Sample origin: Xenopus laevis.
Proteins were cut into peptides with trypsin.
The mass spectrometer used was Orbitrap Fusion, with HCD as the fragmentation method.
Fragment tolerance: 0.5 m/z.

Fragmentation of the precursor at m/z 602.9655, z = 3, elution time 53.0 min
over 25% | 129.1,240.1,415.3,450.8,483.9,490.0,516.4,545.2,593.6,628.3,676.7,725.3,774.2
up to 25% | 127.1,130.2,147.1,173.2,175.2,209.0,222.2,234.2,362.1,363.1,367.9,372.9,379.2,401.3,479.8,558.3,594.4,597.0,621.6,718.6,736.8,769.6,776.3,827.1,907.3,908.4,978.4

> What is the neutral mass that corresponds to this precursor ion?
It is 1805.875 Da, since (m/z − 1.00728) × 3 gives that value.

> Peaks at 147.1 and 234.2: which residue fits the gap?
Gap: 87.1 | Match: serine (S) | Residue mass: 87.0

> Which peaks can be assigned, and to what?
m/z 127.1: a2
m/z 129.1: y1-H2O
m/z 147.1: y1
m/z 234.2: y2
m/z 415.3: b8²⁺
m/z 450.8: b9²⁺
m/z 479.8: y13³⁺
m/z 490.0: y9²⁺
m/z 516.4: b10²⁺
m/z 545.2: b11²⁺
m/z 558.3: y10²⁺
m/z 597.0: prec-H2O³⁺
m/z 769.6: y14²⁺
m/z 776.3: y7
m/z 827.1: y15²⁺
m/z 907.3: y8
m/z 978.4: y9

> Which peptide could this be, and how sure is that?
GPDTHAIHAMGDKIESK
Est. probability: 99%

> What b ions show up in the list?
b8, b9, b10 and b11.

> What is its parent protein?
Propionyl-CoA carboxylase alpha chain, mitochondrial (pcca.L, A0A1L8HH71), residues 161 to 177.

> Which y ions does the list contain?
y1, y2, y7, y8, y9, y10, y13, y14 and y15.

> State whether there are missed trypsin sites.
Cleavage did not occur after K13; the total is 1.